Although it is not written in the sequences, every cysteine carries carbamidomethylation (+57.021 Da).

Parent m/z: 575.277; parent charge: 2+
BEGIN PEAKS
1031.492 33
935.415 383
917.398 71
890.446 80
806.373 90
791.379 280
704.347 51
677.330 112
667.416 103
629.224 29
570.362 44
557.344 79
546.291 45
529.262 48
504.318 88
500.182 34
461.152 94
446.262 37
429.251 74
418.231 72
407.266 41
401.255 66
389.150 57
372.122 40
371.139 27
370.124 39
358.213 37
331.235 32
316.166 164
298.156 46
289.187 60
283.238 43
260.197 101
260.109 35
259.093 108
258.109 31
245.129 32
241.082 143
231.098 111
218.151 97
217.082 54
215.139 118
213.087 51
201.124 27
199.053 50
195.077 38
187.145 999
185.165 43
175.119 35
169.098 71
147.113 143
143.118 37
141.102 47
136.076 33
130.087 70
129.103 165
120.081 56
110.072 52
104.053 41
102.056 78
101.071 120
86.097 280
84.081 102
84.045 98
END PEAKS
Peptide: TIEEMQEAAK (99%)
Mods: none
Formula: C47H80N12O19S
Calculated monoisotopic mass: 1148.5383 Da
Intensity explained: 56%
Bonds covered: 8 of 9
From protein: pyridoxal kinase (pdxK, A0A0B7GWD6)
Position in protein: 154-163
Observed mass: 1148.539 Da
Residues whose order the peaks leave open: T1-I2
Ions assigned: {"y(1)": 147.11, "y(2)": 218.15, "y(3)": 289.19, "y(4)": 418.23, "y(5)": 546.29, "y(6)": 677.33, "y(7)": 806.37, "y(8)": 935.42, "b(2)": 215.14, "y(1)-18": 129.10, "y(1)-17": 130.09, "y(2)-17": 201.12, "y(5)-17": 529.26, "y(8)-18": 917.40, "a(2)": 187.15, "QE internal": 258.11, "MQ internal": 260.11, "EMQ-18 internal": 371.14, "EMQ internal": 389.15, "imm. E-18": 84.05, "imm. K-17": 84.08, "imm. L/I": 86.10, "imm. Q": 101.07, "imm. E": 102.06, "imm. M": 104.05}
Further peaks fit a co-eluting peptide: EEVSEEDIAK [z=2] - b(2) 259.09, y(3) 331.24, y(4) 446.26, y(6) 704.35, y(7) 791.38, y(8) 890.45

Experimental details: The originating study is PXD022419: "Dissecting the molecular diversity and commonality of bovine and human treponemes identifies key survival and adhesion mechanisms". Experimental condition: organism: Treponema phagedenis; material: cell pellet. The proteins were cleaved with trypsin. The instrument was Q Exactive.